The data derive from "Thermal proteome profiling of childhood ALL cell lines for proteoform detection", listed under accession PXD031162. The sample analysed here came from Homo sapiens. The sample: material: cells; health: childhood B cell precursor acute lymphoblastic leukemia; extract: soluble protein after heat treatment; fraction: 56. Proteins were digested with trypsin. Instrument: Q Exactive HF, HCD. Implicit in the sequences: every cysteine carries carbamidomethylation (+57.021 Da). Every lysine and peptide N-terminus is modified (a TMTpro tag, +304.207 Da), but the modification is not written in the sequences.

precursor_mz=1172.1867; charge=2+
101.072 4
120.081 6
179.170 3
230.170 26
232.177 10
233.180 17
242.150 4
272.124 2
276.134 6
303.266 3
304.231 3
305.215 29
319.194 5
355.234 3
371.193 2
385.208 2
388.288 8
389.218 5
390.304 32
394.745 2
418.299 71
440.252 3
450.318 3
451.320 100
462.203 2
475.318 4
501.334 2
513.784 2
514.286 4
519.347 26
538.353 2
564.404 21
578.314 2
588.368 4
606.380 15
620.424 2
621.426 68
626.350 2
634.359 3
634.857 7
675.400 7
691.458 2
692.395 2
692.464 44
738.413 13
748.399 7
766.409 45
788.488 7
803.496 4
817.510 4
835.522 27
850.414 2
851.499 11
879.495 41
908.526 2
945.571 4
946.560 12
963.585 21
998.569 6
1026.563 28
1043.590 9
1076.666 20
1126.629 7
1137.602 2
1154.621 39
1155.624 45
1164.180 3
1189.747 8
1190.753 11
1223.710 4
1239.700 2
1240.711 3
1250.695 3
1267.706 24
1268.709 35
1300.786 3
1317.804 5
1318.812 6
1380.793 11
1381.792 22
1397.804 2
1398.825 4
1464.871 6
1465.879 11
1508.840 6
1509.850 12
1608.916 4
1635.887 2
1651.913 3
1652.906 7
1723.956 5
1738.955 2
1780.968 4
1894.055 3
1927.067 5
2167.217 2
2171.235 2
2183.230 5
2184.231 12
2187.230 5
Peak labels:
| m/z | ion |
|---|---|
| 451.320 | y1 +K |
| 564.404 | y2 +I |
| 621.426 | y3 +G |
| 692.464 | y4 +A |
| 835.522 | y5 +E(+14.02) |
| 963.585 | y6 +Q |
| 1076.666 | y7 +L |
| 1189.747 | y8 +L |
| 1317.804 | y9 +Q |
| 1464.871 | y10 +F |
| 418.299 | b1 +I |
| 519.347 | b2 +T |
| 606.380 | b3 +S |
| 766.409 | b4 +C |
| 879.495 | b5 +I |
| 1026.563 | b6 +F |
| 1154.621 | b7 +Q |
| 1267.706 | b8 +L |
| 1380.793 | b9 +L |
| 1508.840 | b10 +Q |
| 1651.913 | b11 +E(+14.02) |
| 817.510 | y5-H2O |
| 945.571 | y6-H2O |
| 946.560 | y6-NH3 |
| 1300.786 | y9-NH3 |
| 501.334 | b2-H2O |
| 588.368 | b3-H2O |
| 748.399 | b4-H2O |
| 1137.602 | b7-NH3 |
| 390.304 | a1 |
| 738.413 | a4 |
| 851.499 | a5 |
| 998.569 | a6 |
| 1126.629 | a7 |
| 242.150 | int(QL) |
| 272.124 | int(QE(+14.02)) |
| 276.134 | int(FQ) |
| 355.234 | int(QLL) |
| 385.208 | int(LQE(+14.02)) |
| 389.218 | int(IFQ) |
| 462.203 | int(TSCI) |
| 101.072 | imm. Q |
| 120.081 | imm. F |
| 305.215 | whole tag |
| 1155.624 | b7 13C |
| 1190.753 | y8 13C |
| 1268.709 | b8 13C |
| 1318.812 | y9 13C |
| 1465.879 | y10 13C |
Match: ITSCIFQLLQE(+14.02)AGIK
Certainty: 90%
Modified residues: methylation on E11 | Chemical formula: C94[13C]14H181N21[15N]4O29S | Calculated monoisotopic mass: 2342.3529 Da | Error: +2.5 ppm | Bond coverage: 14 of 14 | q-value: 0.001 | From protein: Bifunctional phosphoribosylaminoimidazole carboxylase/phosphoribosylaminoimidazole succinocarboxamide synthetase (PAICS, P22234) | Protein positions: 60-74 | Residues the ladder does not order: none